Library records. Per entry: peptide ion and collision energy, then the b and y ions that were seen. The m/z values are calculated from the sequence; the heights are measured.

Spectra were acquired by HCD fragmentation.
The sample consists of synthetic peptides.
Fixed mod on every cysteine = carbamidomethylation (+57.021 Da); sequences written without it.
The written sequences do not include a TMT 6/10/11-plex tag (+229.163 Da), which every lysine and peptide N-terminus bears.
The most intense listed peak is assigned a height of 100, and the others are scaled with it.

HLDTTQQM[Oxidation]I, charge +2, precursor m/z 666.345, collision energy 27
279.137(43) [y2];
367.229(5) [b1];
399.221(2) [b5++];
407.196(16) [y3];
463.251(13) [b6++];
480.313(5) [b2];
527.280(95) [b7++];
535.254(4) [y4];
595.340(12) [b3];
600.798(100) [b8++];
636.302(3) [y5];
696.388(11) [b4];
737.350(1) [y6];
797.435(17) [b5];
925.494(45) [b6];
1053.553(34) [b7]

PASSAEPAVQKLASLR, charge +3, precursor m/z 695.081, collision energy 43
175.119(100) [y1];
288.203(13) [y2];
327.223(4) [b1];
375.235(12) [y3];
398.260(36) [b2];
446.272(19) [y4];
458.811(3) [y6++];
485.292(27) [b3];
522.840(6) [y7++];
559.356(16) [y5];
572.324(38) [b4];
643.361(47) [b5];
656.419(40) [y10++];
720.940(4) [y11++];
756.459(3) [y12++];
762.943(8) [b11++];
772.404(78) [b6];
799.975(4) [y13++];
819.485(6) [b12++];
843.491(5) [y14++];
855.004(3) [b13++];
869.457(6) [b7];
879.010(3) [y15++];
916.614(6) [y6];
940.494(12) [b8];
955.062(3) [b15++];
1039.562(5) [b9];
1044.673(9) [y7];
1143.741(6) [y8];
1167.621(3) [b10];
1214.778(5) [y9];
1311.831(28) [y10];
1440.874(2) [y11];
1598.943(2) [y13]

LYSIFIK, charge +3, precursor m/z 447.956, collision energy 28
245.184(2) [y2++];
318.718(8) [y3++];
376.276(68) [y1];
489.360(62) [y2];
506.318(43) [b2];
593.350(53) [b3];
636.428(100) [y3];
706.434(15) [b4];
749.512(3) [y4];
836.544(2) [y5];
853.502(3) [b5]

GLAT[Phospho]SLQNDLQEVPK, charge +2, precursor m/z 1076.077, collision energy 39
287.192(10) [b1];
376.276(16) [y1];
400.276(15) [b2];
471.313(12) [b3];
473.328(100) [y2];
572.397(10) [y3];
701.440(6) [y4];
829.498(2) [y5];
942.582(5) [y6];
980.502(1) [b7];
1057.609(2) [y7];
1094.544(2) [b8];
1171.652(1) [y8];
1499.827(3) [y11]

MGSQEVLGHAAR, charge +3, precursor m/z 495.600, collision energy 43
175.119(62) [y1];
227.630(39) [y4++];
246.156(18) [y2];
256.140(20) [y5++];
312.682(7) [y6++];
317.193(54) [y3];
361.211(33) [b1];
362.217(5) [y7++];
418.232(48) [b2];
454.252(24) [y4];
505.264(73) [b3];
511.274(100) [y5];
624.358(63) [y6];
633.323(77) [b4];
723.426(14) [y7];
762.365(74) [b5];
852.469(4) [y8];
861.434(7) [b6];
974.518(1) [b7];
1031.539(1) [b8]

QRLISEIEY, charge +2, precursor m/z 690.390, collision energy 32
182.081(12) [y1];
311.124(3) [y2];
358.229(2) [b1];
370.753(5) [b4++];
414.269(5) [b5++];
478.790(80) [b6++];
514.330(3) [b2];
535.332(30) [b7++];
599.853(100) [b8++];
627.414(2) [b3];
740.498(5) [b4];
827.530(4) [b5];
956.573(38) [b6];
1022.552(2) [y8];
1069.657(16) [b7];
1198.699(11) [b8]

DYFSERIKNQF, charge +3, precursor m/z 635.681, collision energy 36
166.086(11) [y1];
345.197(49) [b1];
408.188(4) [y3];
508.260(40) [b2];
514.256(22) [b6++];
517.819(27) [y6++];
582.340(7) [y7++];
625.856(7) [y8++];
655.329(53) [b3];
699.391(20) [y9++];
742.361(35) [b4];
749.427(7) [b8++];
765.446(29) [y4];
780.922(100) [y10++];
871.404(23) [b5];
878.530(24) [y5];
1140.589(6) [b7]

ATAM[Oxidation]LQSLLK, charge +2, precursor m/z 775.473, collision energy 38
301.207(62) [b1];
376.276(100) [y1];
402.255(48) [b2];
473.292(48) [b3];
489.360(48) [y2];
602.444(24) [y3];
620.328(19) [b4];
689.476(38) [y4];
733.412(10) [b5];
817.534(24) [y5];
861.470(5) [b6];
930.619(14) [y6];
948.502(5) [b7]

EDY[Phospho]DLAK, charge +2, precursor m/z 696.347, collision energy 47
359.213(56) [b1];
376.276(88) [y1];
447.313(47) [y2];
474.240(100) [b2];
560.397(39) [y3];
675.424(7) [y4];
717.269(10) [b3];
832.296(79) [b4];
945.380(11) [b5];
1016.418(5) [b6];
1033.480(2) [y6]

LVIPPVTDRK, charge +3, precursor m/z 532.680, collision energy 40
266.692(31) [y2++];
324.206(32) [y3++];
343.254(35) [b1];
374.729(4) [y4++];
376.276(32) [y1];
442.323(70) [b2];
472.790(6) [y6++];
521.316(74) [y7++];
555.407(100) [b3];
577.858(10) [y8++];
610.882(3) [b9++];
627.393(5) [y9++];
647.404(6) [y3];
748.451(3) [y4];
847.520(2) [y5];
848.581(2) [b6];
944.573(8) [y6];
1041.625(26) [y7];
1064.655(2) [b8];
1154.709(2) [y8];
1253.778(2) [y9]

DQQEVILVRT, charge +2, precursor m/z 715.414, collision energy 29
276.167(14) [y2];
345.197(72) [b1];
375.235(10) [y3];
473.256(16) [b2];
488.319(14) [y4];
601.314(14) [b3];
601.403(9) [y5];
655.885(100) [b9++];
700.472(28) [y6];
730.357(60) [b4];
829.425(49) [b5];
942.509(69) [b6];
957.573(12) [y8];
1055.593(33) [b7];
1085.631(40) [y9];
1154.662(15) [b8]

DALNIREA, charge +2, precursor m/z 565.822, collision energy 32
219.098(5) [y2];
345.197(50) [b1];
375.199(10) [y3];
416.234(28) [b2];
456.777(100) [b6++];
488.283(9) [y4];
521.298(47) [b7++];
529.318(44) [b3];
602.326(13) [y5];
643.361(98) [b4];
715.410(15) [y6];
756.445(33) [b5];
786.447(66) [y7]

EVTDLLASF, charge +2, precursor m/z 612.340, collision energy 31
166.086(15) [y1];
253.118(21) [y2];
324.155(2) [y3];
359.213(2) [b1];
458.281(3) [b2];
559.329(2) [b3];
674.356(55) [b4];
787.440(100) [b5];
900.524(40) [b6];
971.561(20) [b7];
1058.593(1) [b8]

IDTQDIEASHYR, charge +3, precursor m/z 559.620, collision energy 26
175.119(1) [y1];
281.640(1) [y4++];
317.159(2) [y5++];
338.182(1) [y2];
381.680(2) [y6++];
438.222(3) [y7++];
458.281(2) [b2];
475.241(2) [y3];
495.736(1) [y8++];
559.329(100) [b3];
562.273(4) [y4];
633.310(8) [y5];
687.387(3) [b4];
762.353(11) [y6];
802.414(16) [b5];
875.437(1) [y7];
915.498(2) [b6];
990.464(2) [y8]